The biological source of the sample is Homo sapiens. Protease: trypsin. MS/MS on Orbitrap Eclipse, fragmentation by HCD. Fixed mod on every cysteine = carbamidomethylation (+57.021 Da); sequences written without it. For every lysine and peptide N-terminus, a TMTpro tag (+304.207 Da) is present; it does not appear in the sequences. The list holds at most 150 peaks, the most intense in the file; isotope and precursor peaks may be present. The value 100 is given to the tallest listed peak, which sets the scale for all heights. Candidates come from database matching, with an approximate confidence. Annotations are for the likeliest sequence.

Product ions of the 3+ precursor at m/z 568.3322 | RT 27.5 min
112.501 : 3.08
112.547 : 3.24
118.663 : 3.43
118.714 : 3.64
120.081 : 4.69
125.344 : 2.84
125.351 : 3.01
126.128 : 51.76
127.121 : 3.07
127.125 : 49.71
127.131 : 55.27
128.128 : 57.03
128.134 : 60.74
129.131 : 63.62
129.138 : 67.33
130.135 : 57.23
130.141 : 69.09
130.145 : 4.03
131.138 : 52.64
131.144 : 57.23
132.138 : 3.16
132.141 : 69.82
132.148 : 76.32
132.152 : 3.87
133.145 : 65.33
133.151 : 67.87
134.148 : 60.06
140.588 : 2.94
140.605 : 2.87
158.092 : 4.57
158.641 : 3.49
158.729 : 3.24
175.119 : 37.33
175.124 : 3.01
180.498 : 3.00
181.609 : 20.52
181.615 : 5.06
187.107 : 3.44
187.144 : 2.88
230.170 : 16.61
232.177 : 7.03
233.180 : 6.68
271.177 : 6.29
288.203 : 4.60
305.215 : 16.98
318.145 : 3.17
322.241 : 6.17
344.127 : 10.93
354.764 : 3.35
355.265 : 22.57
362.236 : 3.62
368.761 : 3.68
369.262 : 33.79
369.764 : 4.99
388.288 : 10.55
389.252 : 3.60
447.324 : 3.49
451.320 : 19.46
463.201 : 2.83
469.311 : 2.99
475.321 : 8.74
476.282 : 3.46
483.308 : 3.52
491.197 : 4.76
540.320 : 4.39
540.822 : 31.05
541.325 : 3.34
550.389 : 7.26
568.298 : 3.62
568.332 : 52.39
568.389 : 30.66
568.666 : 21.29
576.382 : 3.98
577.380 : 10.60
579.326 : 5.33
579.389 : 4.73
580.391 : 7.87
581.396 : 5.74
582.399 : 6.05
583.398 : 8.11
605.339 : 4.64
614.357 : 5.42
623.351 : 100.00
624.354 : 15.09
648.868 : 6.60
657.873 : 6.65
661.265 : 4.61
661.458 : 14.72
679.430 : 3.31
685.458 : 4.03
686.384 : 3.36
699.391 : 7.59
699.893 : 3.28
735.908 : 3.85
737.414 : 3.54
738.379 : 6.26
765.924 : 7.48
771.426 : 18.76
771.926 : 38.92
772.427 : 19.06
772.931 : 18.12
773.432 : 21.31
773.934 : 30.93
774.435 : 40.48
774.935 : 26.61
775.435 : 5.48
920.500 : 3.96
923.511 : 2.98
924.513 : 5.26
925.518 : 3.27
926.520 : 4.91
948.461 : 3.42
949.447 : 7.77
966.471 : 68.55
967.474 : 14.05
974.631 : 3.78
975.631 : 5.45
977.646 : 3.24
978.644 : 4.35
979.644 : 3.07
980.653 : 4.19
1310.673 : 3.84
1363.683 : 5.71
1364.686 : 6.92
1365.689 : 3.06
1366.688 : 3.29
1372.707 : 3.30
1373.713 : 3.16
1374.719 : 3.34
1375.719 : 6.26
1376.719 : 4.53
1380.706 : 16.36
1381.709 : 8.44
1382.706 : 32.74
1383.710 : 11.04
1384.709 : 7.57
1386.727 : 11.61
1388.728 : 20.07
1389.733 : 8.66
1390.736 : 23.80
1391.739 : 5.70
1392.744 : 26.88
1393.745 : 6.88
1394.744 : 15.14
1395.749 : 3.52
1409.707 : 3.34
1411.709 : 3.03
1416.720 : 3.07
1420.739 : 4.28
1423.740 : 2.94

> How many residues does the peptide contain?
Residue count: 9.

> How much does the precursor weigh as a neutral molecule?
It is 1701.975 Da, since (m/z − 1.00728) × 3 gives that value.

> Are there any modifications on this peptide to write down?
No, none to report.

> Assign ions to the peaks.
175.119: y1 +R
288.203: y2 +I
389.252: y3 +T
476.282: y4 +S
623.351: y5 +F
738.379: y6 +D
966.471: y8 +PM
369.262: b1 2+ +K
483.308: b3 2+ +PM
540.822: b4 2+ +D
614.357: b5 2+ +F
657.873: b6 2+ +S
158.092: y1-NH3
271.177: y2-NH3
605.339: y5-H2O
948.461: y8-H2O
949.447: y8-NH3
648.868: b6-H2O 2+
699.391: b7-H2O 2+
568.332: precursor 3+
344.127: int PMD
491.197: int PMDF
120.081: imm(F)
305.215: intact tag
126.128: tag reporter
127.121: tag reporter
127.125: tag reporter
127.131: tag reporter
128.128: tag reporter
128.134: tag reporter
129.131: tag reporter
129.138: tag reporter
130.135: tag reporter
130.141: tag reporter
130.145: tag reporter
131.138: tag reporter
131.144: tag reporter
132.138: tag reporter
132.141: tag reporter
132.148: tag reporter
132.152: tag reporter
133.145: tag reporter
133.151: tag reporter
134.148: tag reporter
369.764: b1 2+ isotope
541.325: b4 2+ isotope
568.666: precursor 3+ isotope
624.354: y5 isotope
699.893: b7-H2O 2+ isotope
967.474: y8 isotope

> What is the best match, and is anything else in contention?
KPMDFSTIR, very high

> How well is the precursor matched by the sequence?
The calculated value is m/z 568.3317, and the resulting error is +0.9 ppm.

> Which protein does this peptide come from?
Bromodomain adjacent to zinc finger domain protein 2B (BAZ2B, Q9UIF8), residues 2103 to 2111.

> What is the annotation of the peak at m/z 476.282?
m/z 476.282 is y4: the last 4 residues (STIR), charge 1+.

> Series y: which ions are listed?
y1, y2, y3, y4, y5, y6 and y8.